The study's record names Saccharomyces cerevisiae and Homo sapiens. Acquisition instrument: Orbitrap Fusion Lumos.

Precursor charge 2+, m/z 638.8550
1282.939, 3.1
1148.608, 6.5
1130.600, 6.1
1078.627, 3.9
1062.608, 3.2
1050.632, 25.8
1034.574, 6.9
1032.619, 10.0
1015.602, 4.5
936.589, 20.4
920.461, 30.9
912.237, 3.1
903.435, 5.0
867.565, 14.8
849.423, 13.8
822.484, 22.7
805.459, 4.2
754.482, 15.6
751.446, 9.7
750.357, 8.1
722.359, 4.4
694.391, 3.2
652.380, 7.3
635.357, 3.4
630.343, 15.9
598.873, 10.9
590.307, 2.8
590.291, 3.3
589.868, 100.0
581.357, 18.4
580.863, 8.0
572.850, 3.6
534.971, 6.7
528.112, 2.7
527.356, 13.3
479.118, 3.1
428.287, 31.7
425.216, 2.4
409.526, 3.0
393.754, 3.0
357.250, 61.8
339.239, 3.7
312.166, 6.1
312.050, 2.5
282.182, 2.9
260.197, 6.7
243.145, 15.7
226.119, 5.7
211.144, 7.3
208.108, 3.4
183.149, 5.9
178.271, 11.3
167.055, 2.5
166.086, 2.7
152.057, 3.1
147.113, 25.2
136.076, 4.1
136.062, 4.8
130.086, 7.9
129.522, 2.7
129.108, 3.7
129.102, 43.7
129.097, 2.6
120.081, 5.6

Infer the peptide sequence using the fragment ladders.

For precursor m/z 638.8550 and charge 2+: neutral mass 1275.695 Da.

y ladder, read from the C-terminal end, beginning with water plus a proton (19.018):
y1 147.113: +128.095 = K
y2 260.197: +113.084 = L/I
y3 357.250: +97.053 = P
y4 428.287: +71.037 = A
y5 527.356: +99.069 = V
y7 754.482: +227.126 = possibly A + R, or L/I + N, or Q + V
y8 867.565: +113.083 = L/I
y9 1034.574: +167.009 = S(+79.97)
y10 1148.608: +114.034 = N
MH+ - last y ion: 128.09 = K

Series: b; read from: N-terminus; start: a proton (1.007):
b2 243.145: +242.138 = possibly E + L/I, or K + N
b ion 750.357: +507.212 = a gap (residues unknown)
b ion 849.423: +99.066 = V
b ion 920.461: +71.038 = A
b ion 1130.600: +210.139 = possibly L/I + P
The last b ion falls 128.09 short of MH+ minus water, which corresponds to K

From these steps alone: KNS(+79.97)L[227.126 Da]VAPLK. Each L may be isoleucine.

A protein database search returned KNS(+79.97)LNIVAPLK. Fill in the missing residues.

NI weighs 227.127, for the gap of 227.126.
Peptide mass: 1275.695 Da (calculated).

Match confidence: 99%
Assigned peaks: 147.113 y(1); 260.197 y(2); 357.250 y(3); 428.287 y(4); 527.356 y(5); 754.482 y(7); 867.565 y(8); 1034.574 y(9); 1148.608 y(10); 243.145 b(2); 750.357 b(6); 849.423 b(7); 425.216 b(7)++; 920.461 b(8); 1130.600 b(10); 129.102 y(1)-H2O; 130.086 y(1)-NH3; 339.239 y(3)-H2O; 936.589 y(9)-H3PO4; 1050.632 y(10)-H3PO4; 226.119 b(2)-NH3; 312.166 b(3)-H3PO4; 652.380 b(6)-H3PO4; 751.446 b(7)-H3PO4; 822.484 b(8)-H3PO4; 903.435 b(8)-NH3; 1032.619 b(10)-H3PO4; 722.359 a(6); 589.868 precursor-H3PO4++; 630.343 precursor-NH3++; 183.149 internal-PL-CO; 211.144 internal-PL; 282.182 internal-APL